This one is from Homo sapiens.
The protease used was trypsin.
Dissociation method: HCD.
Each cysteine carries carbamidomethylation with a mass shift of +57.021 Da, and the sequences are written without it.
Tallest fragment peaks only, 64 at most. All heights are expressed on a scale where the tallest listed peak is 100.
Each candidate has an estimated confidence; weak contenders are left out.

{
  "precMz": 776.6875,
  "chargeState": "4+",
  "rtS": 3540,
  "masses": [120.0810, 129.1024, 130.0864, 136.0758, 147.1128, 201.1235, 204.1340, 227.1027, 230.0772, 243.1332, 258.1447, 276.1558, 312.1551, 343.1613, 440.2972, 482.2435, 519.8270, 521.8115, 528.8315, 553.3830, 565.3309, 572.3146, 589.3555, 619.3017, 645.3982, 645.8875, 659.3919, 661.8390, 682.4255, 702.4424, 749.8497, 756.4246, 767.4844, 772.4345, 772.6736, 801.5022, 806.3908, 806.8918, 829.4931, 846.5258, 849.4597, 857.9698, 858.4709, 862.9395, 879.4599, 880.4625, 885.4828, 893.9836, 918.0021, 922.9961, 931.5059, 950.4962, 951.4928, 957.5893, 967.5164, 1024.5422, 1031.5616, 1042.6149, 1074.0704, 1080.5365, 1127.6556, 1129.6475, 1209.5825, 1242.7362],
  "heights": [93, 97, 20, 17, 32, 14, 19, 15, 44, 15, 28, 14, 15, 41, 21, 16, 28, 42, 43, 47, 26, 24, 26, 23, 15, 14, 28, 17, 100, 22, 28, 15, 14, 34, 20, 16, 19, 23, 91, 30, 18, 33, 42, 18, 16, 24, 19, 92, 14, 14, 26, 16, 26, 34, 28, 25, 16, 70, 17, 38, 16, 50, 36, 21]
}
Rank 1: GRLIIEFKVNFPENGFLSPDKLSLLEK
Match probability: 99%
Modified residues: none
Formula: C145H231N35O40
Bond coverage: 17 of 26
Protein match: DnaJ homolog subfamily A member 1 (DNAJA1, P31689)
Location: 318-344
Species: Homo sapiens
Fragment annotation:
- F immonium, 120.0810
- y1-H2O, 129.1024
- y1-NH3, 130.0864
- y1, 147.1128
- internal LS, 201.1235
- internal PE, 227.1027
- internal IE, 243.1332
- y2-H2O, 258.1447
- y2, 276.1558
- b4, 440.2972
- b9-H2O 2+, 519.8270
- y9 2+, 521.8115
- b9 2+, 528.8315
- b5, 553.3830
- y10 2+, 565.3309
- b15 3+, 572.3146
- y5, 589.3555
- b11 2+, 659.3919
- b6, 682.4255
- y6, 702.4424
- b13 2+, 772.4345
- a7, 801.5022
- b7, 829.4931
- b15-NH3 2+, 849.4597
- b15 2+, 857.9698
- b15 2+ iso1, 858.4709
- y16 2+, 893.9836
- b16-NH3 2+, 922.9961
- b16 2+, 931.5059
- b8, 957.5893
- y17 2+, 967.5164
- y18 2+, 1024.5422
- b18 2+, 1031.5616
- y9, 1042.6149
- y19 2+, 1074.0704
- y10, 1129.6475
- y11, 1242.7362